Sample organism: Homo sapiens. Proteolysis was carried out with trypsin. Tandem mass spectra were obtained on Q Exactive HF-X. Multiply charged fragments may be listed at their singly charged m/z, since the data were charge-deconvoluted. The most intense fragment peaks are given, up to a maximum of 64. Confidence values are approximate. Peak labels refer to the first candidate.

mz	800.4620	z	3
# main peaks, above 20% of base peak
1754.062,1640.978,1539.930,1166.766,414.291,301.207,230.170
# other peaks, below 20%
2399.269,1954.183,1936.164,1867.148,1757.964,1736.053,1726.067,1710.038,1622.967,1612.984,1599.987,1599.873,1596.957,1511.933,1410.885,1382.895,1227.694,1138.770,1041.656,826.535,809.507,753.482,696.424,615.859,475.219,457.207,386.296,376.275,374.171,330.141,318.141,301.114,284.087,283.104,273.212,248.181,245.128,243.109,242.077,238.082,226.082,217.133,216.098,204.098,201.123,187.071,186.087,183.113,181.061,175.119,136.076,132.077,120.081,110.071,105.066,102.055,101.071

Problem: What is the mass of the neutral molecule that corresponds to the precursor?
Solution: The value is 2398.364 Da, the product of (m/z − 1.00728) and 3.

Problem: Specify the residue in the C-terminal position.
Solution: Glycine, written G.

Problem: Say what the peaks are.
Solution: 101.071 = immonium Q; 102.055 = immonium E; 120.081 = immonium F; 183.113 = int LS-H2O; 186.087 = y(2)-H2O; 187.071 = y(2)-NH3; 201.123 = int LS; 204.098 = y(2); 216.098 = int SQ; 217.133 = int PF-CO; 230.170 = tag ion; 243.109 = int QN; 245.128 = int PF; 273.212 = a(1); 301.114 = y(3)-NH3; 301.207 = b(1); 318.141 = y(3); 330.141 = int SQN; 374.171 = int PFE; 386.296 = a(2); 414.291 = b(2); 475.219 = int PFET; 696.424 = b(5); 753.482 = int PGQLK(tmt); 809.507 = b(6); 1138.770 = a(7); 1166.766 = b(7); 1382.895 = a(9); 1410.885 = b(9); 1511.933 = a(10); 1539.930 = b(10); 1612.984 = a(11); 1622.967 = b(11)-H2O; 1640.978 = b(11); 1726.067 = a(12); 1736.053 = b(12)-H2O; 1754.062 = b(12); 1867.148 = b(13); 1936.164 = b(14)-H2O; 1954.183 = b(14)

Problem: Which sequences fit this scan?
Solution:
1. (tmt)-ALPGQLK(tmt)PFETLLSQNQG (99%)

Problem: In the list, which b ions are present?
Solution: b1, b2, b5, b6, b7, b9, b10, b11, b12, b13 and b14.

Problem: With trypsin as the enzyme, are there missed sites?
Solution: No.

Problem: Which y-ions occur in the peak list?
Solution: y2 and y3.

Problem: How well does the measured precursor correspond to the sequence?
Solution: The expected m/z is 800.4615, making the error +0.7 ppm.